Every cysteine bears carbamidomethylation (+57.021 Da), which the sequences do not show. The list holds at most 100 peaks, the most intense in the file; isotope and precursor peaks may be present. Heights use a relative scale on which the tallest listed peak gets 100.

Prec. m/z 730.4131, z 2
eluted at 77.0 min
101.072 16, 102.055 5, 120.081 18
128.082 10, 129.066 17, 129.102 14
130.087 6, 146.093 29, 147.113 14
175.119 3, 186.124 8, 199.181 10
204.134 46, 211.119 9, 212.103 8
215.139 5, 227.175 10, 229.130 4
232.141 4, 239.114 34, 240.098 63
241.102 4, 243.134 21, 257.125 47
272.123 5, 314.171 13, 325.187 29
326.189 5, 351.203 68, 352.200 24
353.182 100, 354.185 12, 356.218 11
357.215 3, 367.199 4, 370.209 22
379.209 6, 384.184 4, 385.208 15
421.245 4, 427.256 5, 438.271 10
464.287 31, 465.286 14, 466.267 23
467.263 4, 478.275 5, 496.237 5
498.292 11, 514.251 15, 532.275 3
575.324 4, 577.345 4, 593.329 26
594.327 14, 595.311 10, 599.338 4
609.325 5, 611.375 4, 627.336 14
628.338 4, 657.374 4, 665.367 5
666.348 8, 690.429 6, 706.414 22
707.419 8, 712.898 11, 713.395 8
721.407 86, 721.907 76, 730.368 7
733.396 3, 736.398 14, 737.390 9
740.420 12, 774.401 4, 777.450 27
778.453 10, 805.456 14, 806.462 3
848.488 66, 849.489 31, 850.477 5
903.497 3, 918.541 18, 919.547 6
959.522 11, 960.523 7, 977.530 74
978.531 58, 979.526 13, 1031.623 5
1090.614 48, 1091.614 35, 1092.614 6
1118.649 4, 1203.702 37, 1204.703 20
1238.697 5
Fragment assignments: {"147.11": "y1", "204.13": "y2", "351.20": "y3", "464.29": "y4", "593.33": "y5", "706.41": "y6", "777.45": "y7", "848.49": "y8", "977.53": "y9", "1090.61": "y10", "1203.70": "y11", "257.13": "b2", "370.21": "b3", "129.10": "y1-H2O", "130.09": "y1-NH3", "186.12": "y2-H2O", "575.32": "y5-H2O", "959.52": "y9-H2O", "657.37": "y12-H2O²⁺", "239.11": "b2-H2O", "240.10": "b2-NH3", "352.20": "b3-H2O", "353.18": "b3-NH3", "466.27": "b4-NH3", "595.31": "b5-NH3", "665.37": "b6-H2O", "666.35": "b6-NH3", "736.40": "b7-H2O", "737.39": "b7-NH3", "101.07": "a1", "229.13": "a2", "721.41": "precursor-H2O²⁺", "199.18": "LL-CO internal", "215.14": "LE-CO internal", "227.18": "LL internal", "243.13": "LE internal", "272.12": "EAA internal", "314.17": "LEA internal", "356.22": "LLE internal", "385.21": "LEAA internal", "427.26": "LLEA internal", "102.06": "Imm-E", "120.08": "Imm-F", "241.10": "b2-NH3+i", "354.19": "b3-NH3+i", "357.22": "LLE internal+i", "465.29": "y4+i", "467.26": "b4-NH3+i", "594.33": "y5+i", "707.42": "y6+i", "721.91": "precursor-H2O²⁺+i", "778.45": "y7+i", "849.49": "y8+i", "960.52": "y9-H2O+i", "978.53": "y9+i", "979.53": "y9+2i", "1091.61": "y10+i", "1092.61": "y10+2i", "1204.70": "y11+i"}
Peptide: QQLLEAALEIFGK
Probability correct: 0.99
Elemental formula: C67H110N16O20
Calculated mass: 1458.8082 Da
Error: +2.3 ppm
Matched intensity: 81%
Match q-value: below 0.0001
Observed mass: 1458.812 Da
Order taken from the database: none
Further peaks fit a co-eluting peptide: LGGNSLLDLVVFGR, charge 2, m/z 730.42; its peaks: y1 175.12, y2 232.14, y3 379.21, y4 478.28, y5 577.35, y6 690.43, y7 805.46, y8 918.54, y9 1031.62, y10 1118.65

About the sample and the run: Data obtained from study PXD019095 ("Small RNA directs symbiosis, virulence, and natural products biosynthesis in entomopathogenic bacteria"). The sample comes from Photorhabdus laumondii. Protease: trypsin. Acquisition instrument: Q Exactive.